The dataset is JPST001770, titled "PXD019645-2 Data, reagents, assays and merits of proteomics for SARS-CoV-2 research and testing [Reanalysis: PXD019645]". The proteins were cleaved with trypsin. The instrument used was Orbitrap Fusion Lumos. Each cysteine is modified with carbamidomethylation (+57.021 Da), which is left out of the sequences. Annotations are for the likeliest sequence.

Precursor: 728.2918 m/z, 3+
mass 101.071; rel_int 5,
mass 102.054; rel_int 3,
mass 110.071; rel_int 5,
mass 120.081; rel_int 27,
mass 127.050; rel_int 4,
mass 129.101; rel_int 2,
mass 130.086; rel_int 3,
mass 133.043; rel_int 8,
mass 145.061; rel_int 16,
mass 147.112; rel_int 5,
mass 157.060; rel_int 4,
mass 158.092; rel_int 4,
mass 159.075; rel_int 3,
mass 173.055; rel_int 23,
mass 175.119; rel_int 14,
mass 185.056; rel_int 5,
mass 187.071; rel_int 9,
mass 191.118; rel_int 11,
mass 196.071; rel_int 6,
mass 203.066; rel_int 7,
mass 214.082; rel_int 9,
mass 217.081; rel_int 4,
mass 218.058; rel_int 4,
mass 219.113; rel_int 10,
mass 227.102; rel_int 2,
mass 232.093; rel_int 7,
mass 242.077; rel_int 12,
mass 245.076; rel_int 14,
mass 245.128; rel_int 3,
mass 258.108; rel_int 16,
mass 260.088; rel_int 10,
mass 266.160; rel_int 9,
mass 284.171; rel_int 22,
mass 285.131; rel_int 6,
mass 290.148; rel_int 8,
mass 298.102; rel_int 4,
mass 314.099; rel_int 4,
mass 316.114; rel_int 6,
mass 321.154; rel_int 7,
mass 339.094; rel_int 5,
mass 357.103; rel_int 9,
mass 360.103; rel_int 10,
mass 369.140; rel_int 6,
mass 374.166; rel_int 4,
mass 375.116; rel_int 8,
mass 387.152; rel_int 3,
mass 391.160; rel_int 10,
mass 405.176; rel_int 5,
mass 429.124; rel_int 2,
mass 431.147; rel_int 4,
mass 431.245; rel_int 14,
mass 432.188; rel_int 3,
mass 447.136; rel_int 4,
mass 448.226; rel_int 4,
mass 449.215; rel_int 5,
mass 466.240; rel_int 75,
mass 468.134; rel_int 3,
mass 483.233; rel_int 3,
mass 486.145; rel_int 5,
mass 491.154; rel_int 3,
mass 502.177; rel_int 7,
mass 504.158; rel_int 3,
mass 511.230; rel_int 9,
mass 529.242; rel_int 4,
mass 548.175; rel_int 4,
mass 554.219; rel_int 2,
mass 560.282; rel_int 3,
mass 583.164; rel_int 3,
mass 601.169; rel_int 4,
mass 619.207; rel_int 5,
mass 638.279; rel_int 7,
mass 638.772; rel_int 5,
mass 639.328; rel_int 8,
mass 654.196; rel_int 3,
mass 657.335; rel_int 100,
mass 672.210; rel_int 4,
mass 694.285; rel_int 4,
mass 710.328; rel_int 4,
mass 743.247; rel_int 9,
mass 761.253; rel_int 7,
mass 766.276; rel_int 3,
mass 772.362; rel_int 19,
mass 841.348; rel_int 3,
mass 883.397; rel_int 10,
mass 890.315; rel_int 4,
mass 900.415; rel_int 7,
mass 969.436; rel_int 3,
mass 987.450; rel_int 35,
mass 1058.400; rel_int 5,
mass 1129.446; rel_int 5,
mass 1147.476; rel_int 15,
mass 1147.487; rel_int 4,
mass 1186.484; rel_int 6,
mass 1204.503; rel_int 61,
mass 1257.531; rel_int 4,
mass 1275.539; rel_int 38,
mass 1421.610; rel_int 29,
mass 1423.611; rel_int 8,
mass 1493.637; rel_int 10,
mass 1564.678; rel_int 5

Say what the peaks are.
y1 +K 147.112
y2 +H 284.171
y3 +F 431.245
y4 +E 560.282
y5 +P 657.335
y6 +D 772.362
y7 +Q 900.415
y8 +S 987.450
y9 +C 1147.487
y10 +G 1204.503
y11 +A 1275.539
y11^2 638.279
y13 +AF 1493.637
y14 +A 1564.678
b2 +DG 173.055
b3 +S 260.088
b4 +D 375.116
b5 +E 504.158
b8 +DAA 761.253
y1-H2O 129.101
y1-NH3 130.086
y2-H2O 266.160
y5-H2O 639.328
y7-NH3 883.397
y8-H2O 969.436
y10-H2O 1186.484
y11-H2O 1257.531
b3-H2O 242.077
b4-H2O 357.103
b5-H2O 486.145
b6-H2O 601.169
b7-H2O 672.210
b8-H2O 743.247
b9-H2O 890.315
a2 145.061
a3 232.093
int DA-CO 159.075
int SD-H2O 185.056
int DA 187.071
int AF-CO 191.118
int SD 203.066
int DE-CO 217.081
int GC 218.058
int AF 219.113
int PE 227.102
int DE 245.076
int DAA 258.108
int AAF 290.148
int EDA-H2O 298.102
int EDA 316.114
int DED 360.103
int EDAA 387.152
int DAAF 405.176
int SDED 447.136
int CSQD 491.154
int PEFH 511.230
immonium Q 101.071
immonium E 102.054
immonium H 110.071
immonium F 120.081
immonium C(cam) 133.043

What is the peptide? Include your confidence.
DGSDEDAAFAGCSQDPEFHK (99%)

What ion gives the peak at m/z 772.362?
At m/z 772.362 the ion is y6, which denotes the last 6 residues (DPEFHK), charge 1+.

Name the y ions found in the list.
y1, y2, y3, y4, y5, y6, y7, y8, y9, y10, y11, y13 and y14.

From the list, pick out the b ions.
b2, b3, b4, b5 and b8.